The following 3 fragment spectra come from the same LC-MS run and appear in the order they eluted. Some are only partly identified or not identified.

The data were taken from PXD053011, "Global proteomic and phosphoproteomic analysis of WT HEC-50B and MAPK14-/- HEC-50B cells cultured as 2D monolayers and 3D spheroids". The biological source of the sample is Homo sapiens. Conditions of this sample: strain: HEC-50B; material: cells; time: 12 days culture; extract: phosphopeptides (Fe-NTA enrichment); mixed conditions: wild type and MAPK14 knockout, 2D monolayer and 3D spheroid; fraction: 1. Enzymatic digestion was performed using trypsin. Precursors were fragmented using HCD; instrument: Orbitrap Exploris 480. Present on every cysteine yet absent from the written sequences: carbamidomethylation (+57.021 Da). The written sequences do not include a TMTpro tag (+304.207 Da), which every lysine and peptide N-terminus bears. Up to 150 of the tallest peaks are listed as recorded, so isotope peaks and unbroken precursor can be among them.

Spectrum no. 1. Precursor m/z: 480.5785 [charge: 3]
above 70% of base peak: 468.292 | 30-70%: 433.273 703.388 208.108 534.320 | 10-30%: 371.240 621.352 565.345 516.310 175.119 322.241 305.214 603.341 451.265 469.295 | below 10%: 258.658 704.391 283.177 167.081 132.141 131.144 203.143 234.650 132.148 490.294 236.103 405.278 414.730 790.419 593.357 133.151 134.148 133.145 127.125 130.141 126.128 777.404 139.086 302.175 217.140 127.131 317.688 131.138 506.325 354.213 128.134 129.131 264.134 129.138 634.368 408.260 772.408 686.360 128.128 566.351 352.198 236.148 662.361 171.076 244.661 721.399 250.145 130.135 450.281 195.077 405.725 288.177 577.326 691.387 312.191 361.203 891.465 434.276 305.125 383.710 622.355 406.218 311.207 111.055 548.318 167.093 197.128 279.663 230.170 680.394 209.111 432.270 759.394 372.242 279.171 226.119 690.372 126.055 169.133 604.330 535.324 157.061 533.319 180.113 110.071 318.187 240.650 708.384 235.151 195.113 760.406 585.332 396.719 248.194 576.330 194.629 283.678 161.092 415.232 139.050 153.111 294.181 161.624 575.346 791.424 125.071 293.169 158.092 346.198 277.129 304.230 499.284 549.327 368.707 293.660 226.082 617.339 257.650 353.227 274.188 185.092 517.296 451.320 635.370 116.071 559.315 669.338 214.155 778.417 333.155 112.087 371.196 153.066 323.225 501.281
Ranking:
- QTSSS[Phospho]PPPVR: almost certain, 99%
Modified residues: phosphorylation on S5
Matched intensity: 62%
Protein match: Serine/arginine repetitive matrix protein 1 (SRRM1, Q8IYB3)
Taxon: Homo sapiens
Order taken from the database: none
Explained peaks: 112.087 is immonium R-NH3; 126.128 is tag reporter; 127.125 is tag reporter; 127.131 is tag reporter; 128.128 is tag reporter; 128.134 is tag reporter; 129.131 is tag reporter; 129.138 is tag reporter; 130.135 is tag reporter; 130.141 is tag reporter; 131.138 is tag reporter; 131.144 is tag reporter; 132.141 is tag reporter; 132.148 is tag reporter; 133.145 is tag reporter; 133.151 is tag reporter; 134.148 is tag reporter; 158.092 is y1-NH3+; 169.133 is internal PV-CO; 175.119 is y1+; 195.113 is internal PP; 197.128 is internal PV; 234.650 is y4++; 235.151 is y4++ 13C; 274.188 is y2+; 283.177 is y5++; 283.678 is y5++ 13C; 294.181 is internal PPV; 305.214 is intact tag; 317.688 is y6-H3PO4++; 318.187 is y6-H3PO4++ 13C; 353.227 is y3-H2O+; 354.213 is y3-NH3+; 361.203 is y7-H3PO4++; 371.240 is y3+; 372.242 is y3+ 13C; 405.278 is a1+; 433.273 is b1+; 434.276 is b1+ 13C; 450.281 is y4-H2O+; 451.265 is y4-NH3+; 468.292 is y4+; 469.295 is y4+ 13C; 506.325 is a2+; 516.310 is b2-H2O+; 517.296 is b2-NH3+; 534.320 is b2+; 535.324 is b2+ 13C; 548.318 is y5-NH3+; 549.327 is y5-NH3+ 13C; 565.345 is y5+; 566.351 is y5+ 13C; 593.357 is a3+; 603.341 is b3-H2O+; 604.330 is b3-NH3+; 621.352 is b3+; 622.355 is b3+ 13C; 634.368 is y6-H3PO4+; 635.370 is y6-H3PO4+ 13C; 690.372 is b4-H2O+; 708.384 is b4+; 721.399 is y7-H3PO4+; 777.404 is b5-H3PO4+

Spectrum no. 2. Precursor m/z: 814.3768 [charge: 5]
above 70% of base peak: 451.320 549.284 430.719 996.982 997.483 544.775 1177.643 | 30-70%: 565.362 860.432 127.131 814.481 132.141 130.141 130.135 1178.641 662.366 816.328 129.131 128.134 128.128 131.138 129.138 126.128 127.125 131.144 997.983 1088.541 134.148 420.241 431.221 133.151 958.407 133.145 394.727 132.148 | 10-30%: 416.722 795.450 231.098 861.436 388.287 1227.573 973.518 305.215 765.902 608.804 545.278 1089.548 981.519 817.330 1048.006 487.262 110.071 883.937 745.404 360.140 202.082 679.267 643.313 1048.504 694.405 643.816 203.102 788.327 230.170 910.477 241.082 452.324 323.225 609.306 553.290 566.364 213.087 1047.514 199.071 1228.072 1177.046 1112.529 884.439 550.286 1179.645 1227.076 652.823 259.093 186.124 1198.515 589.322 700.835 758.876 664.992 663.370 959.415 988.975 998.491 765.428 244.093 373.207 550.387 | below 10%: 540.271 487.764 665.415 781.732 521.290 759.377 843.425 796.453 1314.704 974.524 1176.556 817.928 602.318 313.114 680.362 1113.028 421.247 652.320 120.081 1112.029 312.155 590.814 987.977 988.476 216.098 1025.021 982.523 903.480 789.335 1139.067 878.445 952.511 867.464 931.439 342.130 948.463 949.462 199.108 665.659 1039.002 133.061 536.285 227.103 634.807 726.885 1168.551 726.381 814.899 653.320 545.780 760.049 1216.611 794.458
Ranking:
- DELT[Phospho]DLDQSNVTEETPEGEEHHPVADTENK picked at isotope +1: almost certain, 98%
Modified residues: phosphorylation on T4
Matched intensity: 69%
Protein match: Isoform 3 of SERPINE1 mRNA-binding protein 1 (SERBP1, Q8NC51-3)
Taxon: Homo sapiens
Order taken from the database: T4-D5, L6-V11, G18-E20, P23-V24
Explained peaks: 110.071 is immonium H; 126.128 is tag reporter; 127.125 is tag reporter; 127.131 is tag reporter; 128.128 is tag reporter; 128.134 is tag reporter; 129.131 is tag reporter; 129.138 is tag reporter; 130.135 is tag reporter; 130.141 is tag reporter; 131.138 is tag reporter; 131.144 is tag reporter; 132.141 is tag reporter; 132.148 is tag reporter; 133.145 is tag reporter; 133.151 is tag reporter; 134.148 is tag reporter; 199.108 is internal TP; 202.082 is internal SN; 203.102 is internal TE-CO; 213.087 is internal TE-H2O; 216.098 is internal QS; 227.103 is internal PE; 231.098 is internal TE; 241.082 is internal EE-H2O; 244.093 is internal DQ; 259.093 is internal EE; 305.215 is intact tag; 342.130 is internal TEE-H2O; 360.140 is internal TEE; 420.241 is b1+; 421.247 is b1+ 13C; 451.320 is y1+; 452.324 is y1+ 13C; 521.290 is a2+; 549.284 is b2+; 550.286 is b2+ 13C; 565.362 is y2+; 566.364 is y2+ 13C; 589.322 is y8++; 662.366 is b3+; 663.370 is b3+ 13C; 664.992 is y15+++; 679.267 is internal PEGEEH; 694.405 is y3+; 726.381 is y10++; 726.885 is y10++ 13C; 745.404 is b4-H3PO4+; 795.450 is y4+; 796.453 is y4+ 13C; 860.432 is b5-H3PO4+; 861.436 is b5-H3PO4+ 13C; 883.937 is y13++; 884.439 is y13++ 13C; 910.477 is y5+; 948.463 is y14++; 958.407 is b5+; 959.415 is b5+ 13C; 973.518 is b6-H3PO4+; 974.524 is b6-H3PO4+ 13C; 981.519 is y6+; 982.523 is y6+ 13C; 987.977 is y15-H2O++; 988.476 is y15-H2O++ 13C; 988.975 is y15-H2O++ 13C2; 996.982 is y15++; 997.483 is y15++ 13C; 997.983 is y15++ 13C2; 998.491 is y15++ 13C3; 1039.002 is y16-NH3++; 1047.514 is y16++; 1048.006 is y16++ 13C; 1048.504 is y16++ 13C2; 1088.541 is b7-H3PO4+; 1089.548 is b7-H3PO4+ 13C; 1112.029 is y17++; 1112.529 is y17++ 13C; 1113.028 is y17++ 13C2; 1176.556 is y18++; 1177.643 is y8+; 1178.641 is y8+ 13C; 1179.645 is y8+ 13C2; 1216.611 is b8-H3PO4+; 1227.076 is y19++; 1227.573 is y19++ 13C; 1228.072 is y19++ 13C2; 1314.704 is y9+

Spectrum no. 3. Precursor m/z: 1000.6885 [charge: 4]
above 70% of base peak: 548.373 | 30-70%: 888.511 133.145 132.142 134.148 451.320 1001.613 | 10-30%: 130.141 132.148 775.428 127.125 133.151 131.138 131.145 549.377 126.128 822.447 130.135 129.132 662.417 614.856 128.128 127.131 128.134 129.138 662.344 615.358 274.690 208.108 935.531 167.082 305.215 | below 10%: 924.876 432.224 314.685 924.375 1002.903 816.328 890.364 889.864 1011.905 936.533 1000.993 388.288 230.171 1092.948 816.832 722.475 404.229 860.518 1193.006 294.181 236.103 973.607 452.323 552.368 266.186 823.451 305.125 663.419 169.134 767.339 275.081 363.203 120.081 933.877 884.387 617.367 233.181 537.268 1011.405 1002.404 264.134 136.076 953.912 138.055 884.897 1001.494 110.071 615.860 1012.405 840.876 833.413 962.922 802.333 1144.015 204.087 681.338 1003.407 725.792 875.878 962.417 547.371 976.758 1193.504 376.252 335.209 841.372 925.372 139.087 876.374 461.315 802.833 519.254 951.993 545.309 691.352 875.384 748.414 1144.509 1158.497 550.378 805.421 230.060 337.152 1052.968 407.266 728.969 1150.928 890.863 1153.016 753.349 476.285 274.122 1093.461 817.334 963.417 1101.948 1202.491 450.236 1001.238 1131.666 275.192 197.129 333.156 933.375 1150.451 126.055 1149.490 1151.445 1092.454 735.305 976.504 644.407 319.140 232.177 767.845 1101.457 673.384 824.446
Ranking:
- RS[Phospho]SMSSCGSSGYFSSS[Phospho]PTLSSS[Phospho]PPVLCNPK: about even, 45%
- RS[Phospho]SMSSCGSSGYFSSS[Phospho]PTLS[Phospho]SSPPVLCNPK: less likely, 10%
- RS[Phospho]SMSSCGSSGYFSSS[Phospho]PTLSS[Phospho]SPPVLCNPK: less likely, 10%
- RS[Phospho]SMSSCGSSGYFSS[Phospho]SPTLSSS[Phospho]PPVLCNPK: less likely, 5%
- anything else: less likely, 30%
Localization is not certain.
Explained peaks for the leading candidate: 120.081 is immonium F; 126.128 is tag reporter; 127.125 is tag reporter; 127.131 is tag reporter; 128.128 is tag reporter; 128.134 is tag reporter; 129.132 is tag reporter; 129.138 is tag reporter; 130.135 is tag reporter; 130.141 is tag reporter; 131.138 is tag reporter; 131.145 is tag reporter; 132.142 is tag reporter; 132.148 is tag reporter; 133.145 is tag reporter; 133.151 is tag reporter; 134.148 is tag reporter; 136.076 is immonium Y; 169.134 is internal PV-CO; 197.129 is internal PV; 274.122 is internal LC; 274.690 is y2++; 275.081 is internal CN; 275.192 is y2++ 13C; 294.181 is internal PPV; 305.215 is intact tag; 407.266 is internal PPVL; 451.320 is y1+; 452.323 is y1+ 13C; 461.315 is b1+; 548.373 is y2+; 549.377 is y2+ 13C; 550.378 is y2+ 13C2; 614.856 is y8++; 615.358 is y8++ 13C; 615.860 is y8++ 13C2; 617.367 is b3-H3PO4+; 644.407 is y3-H2O+; 662.417 is y3+; 663.419 is y3+ 13C; 681.338 is internal PPVLCN; 725.792 is b11-H2O++; 748.414 is b4-H3PO4+; 767.339 is b12-H3PO4++; 767.845 is b12-H3PO4++ 13C; 805.421 is y4-NH3+; 816.328 is b12++; 816.832 is b12++ 13C; 817.334 is b12++ 13C2; 822.447 is y4+; 823.451 is y4+ 13C; 833.413 is y12-NH3++; 840.876 is b13-H3PO4++; 841.372 is b13-H3PO4++ 13C; 884.387 is b14-H3PO4++; 889.864 is b13++; 890.364 is b13++ 13C; 890.863 is b13++ 13C2; 924.375 is b14-H2O++; 924.876 is b14-H2O++ 13C; 925.372 is b14-H2O++ 13C2; 933.375 is b14++; 933.877 is b14++ 13C; 935.531 is y5+; 936.533 is y5+ 13C; 1011.405 is b16-H3PO4++; 1011.905 is b16-H3PO4++ 13C; 1012.405 is b16-H3PO4++ 13C2; 1150.928 is b18-NH3++